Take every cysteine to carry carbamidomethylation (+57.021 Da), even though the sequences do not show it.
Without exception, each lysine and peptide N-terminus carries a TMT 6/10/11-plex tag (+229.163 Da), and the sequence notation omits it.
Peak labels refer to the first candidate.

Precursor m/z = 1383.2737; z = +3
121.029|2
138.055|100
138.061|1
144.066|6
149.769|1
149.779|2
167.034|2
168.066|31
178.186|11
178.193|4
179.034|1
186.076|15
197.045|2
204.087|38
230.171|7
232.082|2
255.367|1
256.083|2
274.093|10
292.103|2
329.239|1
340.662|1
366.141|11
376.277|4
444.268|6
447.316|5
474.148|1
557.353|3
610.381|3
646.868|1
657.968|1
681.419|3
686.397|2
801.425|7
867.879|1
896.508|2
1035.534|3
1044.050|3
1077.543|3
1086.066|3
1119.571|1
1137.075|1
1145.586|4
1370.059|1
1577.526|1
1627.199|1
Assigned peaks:
376.277 y1
447.316 y2
610.381 y3
681.419 y4
896.508 y6
329.239 b1
444.268 b2
557.353 b3
686.397 b4
801.425 b5
1077.543 b7
138.055 HexNAc fragment oxonium
144.066 HexNAc fragment oxonium
168.066 HexNAc-2H2O oxonium
186.076 HexNAc-H2O oxonium
204.087 HexNAc oxonium
366.141 HexHexNAc oxonium
1044.050 Y0²⁺
1145.586 Y1²⁺
230.171 cleaved tag
Suggested sequence: VDLEDFENNTAYAK plus an N-glycan near 2061 Da; its composition is open
Confidence: 90%
Competing matches: -
Measured neutral mass: 4146.799 Da

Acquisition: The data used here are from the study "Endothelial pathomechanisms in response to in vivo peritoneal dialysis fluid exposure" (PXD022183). The material is from Homo sapiens. The digesting enzyme was trypsin. The spectra come from Q Exactive, and fragmentation was by HCD.